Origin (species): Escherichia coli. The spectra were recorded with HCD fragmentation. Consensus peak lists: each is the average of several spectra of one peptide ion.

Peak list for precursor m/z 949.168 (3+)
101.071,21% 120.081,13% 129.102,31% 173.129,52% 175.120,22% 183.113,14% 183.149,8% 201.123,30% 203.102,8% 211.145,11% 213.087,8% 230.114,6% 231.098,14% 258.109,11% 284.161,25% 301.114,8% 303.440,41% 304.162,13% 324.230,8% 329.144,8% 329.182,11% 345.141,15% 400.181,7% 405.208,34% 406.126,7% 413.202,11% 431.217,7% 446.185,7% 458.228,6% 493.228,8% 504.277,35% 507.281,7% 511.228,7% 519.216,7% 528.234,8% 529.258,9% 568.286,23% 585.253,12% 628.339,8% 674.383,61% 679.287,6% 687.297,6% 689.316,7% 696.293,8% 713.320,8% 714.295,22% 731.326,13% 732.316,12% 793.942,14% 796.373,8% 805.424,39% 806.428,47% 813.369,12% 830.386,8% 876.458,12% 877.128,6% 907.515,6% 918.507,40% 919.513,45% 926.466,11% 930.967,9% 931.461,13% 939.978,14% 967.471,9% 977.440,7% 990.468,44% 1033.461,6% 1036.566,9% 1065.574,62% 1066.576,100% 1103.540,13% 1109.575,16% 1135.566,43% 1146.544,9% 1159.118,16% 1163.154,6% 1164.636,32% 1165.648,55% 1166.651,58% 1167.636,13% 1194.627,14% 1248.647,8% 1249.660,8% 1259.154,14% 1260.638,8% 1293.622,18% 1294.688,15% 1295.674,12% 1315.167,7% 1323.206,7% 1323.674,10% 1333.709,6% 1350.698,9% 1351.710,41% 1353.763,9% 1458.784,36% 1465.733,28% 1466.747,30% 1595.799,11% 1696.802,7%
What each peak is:
m/z 173.129: a2
m/z 806.428: y7
m/z 1135.566: y10
m/z 1458.784: y13
m/z 129.102: y1-H2O
m/z 201.123: b2
m/z 1466.747: b13-H2O
m/z 568.286: y10++
m/z 101.071: imm. Q
m/z 1159.118: y20++
m/z 1109.575: y19++
m/z 1259.154: y22++
m/z 793.942: y14++
m/z 183.113: b2-H2O
m/z 1194.627: y21++
m/z 329.182: b3
m/z 529.258: b5
m/z 1146.544: b10
m/z 329.144: int(QEA)
m/z 628.339: b6
m/z 324.230: int(PIL)
m/z 1249.660: y11 isotope
m/z 1248.647: y11
m/z 1323.206: y23++
m/z 519.216: int(M[+15.9949]EEI)
m/z 406.126: int(M[+15.9949]EE)
m/z 507.281: y5
m/z 458.228: b4
m/z 1033.461: b9
Top hit: SLQEAVM[+15.9949]EEIIKPILP[+31.9898]AEWLTSATK
ID confidence: 99%
Other possibilities: none close
Formula: C127H209N29O42S
Theoretical neutral mass: 2844.4831 Da
Intensity explained: 28%